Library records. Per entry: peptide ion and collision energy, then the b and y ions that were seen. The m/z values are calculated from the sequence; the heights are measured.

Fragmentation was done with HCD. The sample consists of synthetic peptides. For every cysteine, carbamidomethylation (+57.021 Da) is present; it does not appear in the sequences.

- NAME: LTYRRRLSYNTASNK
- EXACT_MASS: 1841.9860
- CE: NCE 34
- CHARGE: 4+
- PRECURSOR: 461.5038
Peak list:
* 131.0815 [5] [y2++]
* 147.1128 [44] [y1]
* 215.1390 [6] [b2]
* 261.1557 [15] [y2]
* 348.1878 [42] [y3]
* 349.5454 [12] [b8+++]
* 403.8999 [12] [b9+++]
* 419.2249 [34] [y4]
* 423.7565 [4] [b6++]
* 441.9142 [100] [b10+++]
* 475.5967 [72] [b11+++]
* 489.2709 [11] [y12+++]
* 499.2758 [45] [b12+++]
* 520.2725 [23] [y5]
* 528.2864 [32] [b13+++]
* 534.3035 [12] [b4]
* 566.3008 [35] [b14+++]
* 605.3462 [25] [b9++]
* 655.3522 [9] [y11++]
* 662.3677 [91] [b10++]
* 712.8915 [17] [b11++]
* 733.4028 [16] [y12++]
* 748.4100 [24] [b12++]

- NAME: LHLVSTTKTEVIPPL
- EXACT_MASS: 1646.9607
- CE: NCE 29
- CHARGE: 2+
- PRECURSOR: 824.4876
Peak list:
* 229.1547 [22] [y2]
* 251.1503 [17] [b2]
* 326.2074 [100] [y3]
* 364.2343 [12] [b3]
* 439.2915 [1] [y4]
* 463.3027 [5] [b4]
* 550.3348 [2] [b5]
* 555.8113 [1] [b10++]
* 605.3455 [3] [b11++]
* 651.3824 [2] [b6]
* 661.8876 [1] [b12++]
* 710.4139 [3] [b13++]
* 752.4301 [2] [b7]
* 880.5251 [2] [b8]
* 1110.6154 [4] [b10]
* 1209.6837 [13] [b11]
* 1322.7678 [37] [b12]
* 1397.8250 [1] [y13]

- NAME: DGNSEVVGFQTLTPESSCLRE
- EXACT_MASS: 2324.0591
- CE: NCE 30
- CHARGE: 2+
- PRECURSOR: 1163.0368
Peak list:
* 173.0557 [1] [b2]
* 287.0986 [7] [b3]
* 304.1616 [6] [y2]
* 374.1306 [6] [b4]
* 417.2456 [3] [y3]
* 503.1732 [18] [b5]
* 577.2762 [5] [y4]
* 602.2416 [24] [b6]
* 664.3083 [5] [y5]
* 701.3101 [11] [b7]
* 751.3403 [13] [y6]
* 758.3315 [6] [b8]
* 880.3829 [3] [y7]
* 905.4000 [7] [b9]
* 977.4357 [100] [y8]
* 1033.4585 [2] [b10]
* 1078.4834 [47] [y9]
* 1134.5062 [2] [b11]
* 1191.5674 [13] [y10]
* 1247.5902 [1] [b12]
* 1292.6151 [17] [y11]
* 1348.6379 [2] [b13]
* 1420.6737 [9] [y12]
* 1567.7421 [1] [y13]
* 1624.7635 [3] [y14]

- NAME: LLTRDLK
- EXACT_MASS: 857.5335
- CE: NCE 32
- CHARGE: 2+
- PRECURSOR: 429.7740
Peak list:
* 147.1128 [32] [y1]
* 227.1754 [7] [b2]
* 260.1969 [50] [y2]
* 300.1792 [2] [b5++]
* 373.2320 [7] [y6++]
* 375.2238 [1] [y3]
* 484.3242 [5] [b4]
* 531.3250 [3] [y4]
* 599.3511 [100] [b5]
* 632.3726 [69] [y5]
* 712.4352 [8] [b6]
* 745.4567 [41] [y6]

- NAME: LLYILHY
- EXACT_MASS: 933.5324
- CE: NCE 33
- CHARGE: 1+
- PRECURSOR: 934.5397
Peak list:
* 227.1754 [32] [b2]
* 319.1401 [100] [y2]
* 390.2387 [91] [b3]
* 432.2242 [32] [y3]
* 503.3228 [40] [b4]
* 545.3082 [11] [y4]
* 616.4069 [9] [b5]
* 753.4658 [15] [b6]
* 821.4556 [3] [y6]